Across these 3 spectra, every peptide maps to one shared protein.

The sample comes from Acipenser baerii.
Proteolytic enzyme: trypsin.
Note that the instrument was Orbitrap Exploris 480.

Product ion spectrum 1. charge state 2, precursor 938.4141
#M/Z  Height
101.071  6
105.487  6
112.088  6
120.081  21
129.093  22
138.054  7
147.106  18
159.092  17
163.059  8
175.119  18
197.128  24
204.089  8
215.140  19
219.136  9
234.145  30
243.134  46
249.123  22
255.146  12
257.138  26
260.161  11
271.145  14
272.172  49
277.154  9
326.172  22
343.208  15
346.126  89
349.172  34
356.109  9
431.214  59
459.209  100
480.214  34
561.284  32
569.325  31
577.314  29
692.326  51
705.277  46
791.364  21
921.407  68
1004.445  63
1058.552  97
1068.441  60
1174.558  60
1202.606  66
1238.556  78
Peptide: LEFTM[Oxidation]GIM[Oxidation]NDDFSAPR
Confidence in the match: 0.99
Annotation:
imm(R-NH3): 112.088
imm(F): 120.081
y1: 175.119
a2: 215.140
b2: 243.134
y2-NH3: 255.146
y2: 272.172
y3: 343.208
y5: 577.314
y8: 921.407
y9-CH4SO: 1004.445
y9: 1068.441
y11: 1238.556
Probably mixed in: EEDSTLGSPAVVMPTMGR, 2+, precursor 938.94. Ions: y5 561.284, y6 692.326, y10 1058.552, y12 1202.606

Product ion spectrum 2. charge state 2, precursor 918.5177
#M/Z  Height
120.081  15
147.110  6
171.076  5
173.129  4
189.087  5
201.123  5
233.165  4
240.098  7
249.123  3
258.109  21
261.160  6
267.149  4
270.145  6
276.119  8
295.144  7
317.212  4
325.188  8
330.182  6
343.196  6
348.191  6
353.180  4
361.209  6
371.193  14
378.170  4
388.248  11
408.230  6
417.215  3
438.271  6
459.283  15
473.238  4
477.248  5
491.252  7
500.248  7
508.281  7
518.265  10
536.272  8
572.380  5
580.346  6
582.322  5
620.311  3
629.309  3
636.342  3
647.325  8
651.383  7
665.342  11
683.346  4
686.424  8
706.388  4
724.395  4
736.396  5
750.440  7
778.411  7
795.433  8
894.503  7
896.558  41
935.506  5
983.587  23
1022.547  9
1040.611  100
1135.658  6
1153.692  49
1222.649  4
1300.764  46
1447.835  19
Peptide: TSSLFFLGSPINIAAAVK
Confidence in the match: 0.99
Annotation:
imm(F): 120.081
b2-H2O: 171.076
int SL-CO: 173.129
b2: 189.087
int SL: 201.123
int LF-CO: 233.165
b3-H2O: 258.109
int LF: 261.160
int FF-CO: 267.149
b3: 276.119
int FF: 295.144
int PIN: 325.188
int SLF-H2O: 330.182
int SLF: 348.191
b4-H2O: 371.193
int LFF: 408.230
int PINI: 438.271
a5: 508.281
b5-H2O: 518.265
b5: 536.272
y6: 572.380
int PINIAA: 580.346
b6: 683.346
y7: 686.424
b7-H2O: 778.411
y9: 896.558
y10: 983.587
y11: 1040.611
y12: 1153.692
y13: 1300.764
y14: 1447.835

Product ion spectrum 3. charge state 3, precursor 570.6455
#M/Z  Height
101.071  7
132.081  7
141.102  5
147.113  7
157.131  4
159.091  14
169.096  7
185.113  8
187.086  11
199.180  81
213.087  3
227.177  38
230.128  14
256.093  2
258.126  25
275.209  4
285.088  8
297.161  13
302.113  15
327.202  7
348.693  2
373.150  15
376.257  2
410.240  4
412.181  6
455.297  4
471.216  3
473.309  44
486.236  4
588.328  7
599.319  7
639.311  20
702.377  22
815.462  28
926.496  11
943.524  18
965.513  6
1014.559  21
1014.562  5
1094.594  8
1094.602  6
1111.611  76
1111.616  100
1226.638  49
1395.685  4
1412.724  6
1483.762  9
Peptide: LLAWDPAQLNDPTKK
Confidence in the match: 0.99
Annotation:
imm(Q): 101.071
int PA-CO: 141.102
y1: 147.113
imm(W): 159.091
int PA: 169.096
a2: 199.180
int DP: 213.087
b2: 227.177
int AW-CO: 230.128
int AW: 258.126
y2: 275.209
int WD: 302.113
int PTK: 327.202
int AWD: 373.150
y3: 376.257
int PAQL: 410.240
int DPAQ: 412.181
y4-H2O: 455.297
y4: 473.309
int LAWD: 486.236
y5: 588.328
b5: 599.319
int PAQLND: 639.311
y6: 702.377
y7: 815.462
y8-NH3: 926.496
y8: 943.524
y9: 1014.559
y10-NH3: 1094.594
y10: 1111.611
y11: 1226.638
y12-NH3: 1395.685
y12: 1412.724
y13: 1483.762

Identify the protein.
Zona pellucida sperm-binding protein 3-like (ZP3, A0AAD8D2L1, Acipenser oxyrinchus).

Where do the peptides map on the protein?
LEFTMGIMNDDFSAPR (142-157), TSSLFFLGSPINIAAAVK (158-175), LLAWDPAQLNDPTKK (254-268).

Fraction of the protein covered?
In residues: 49 of 278, or 18%.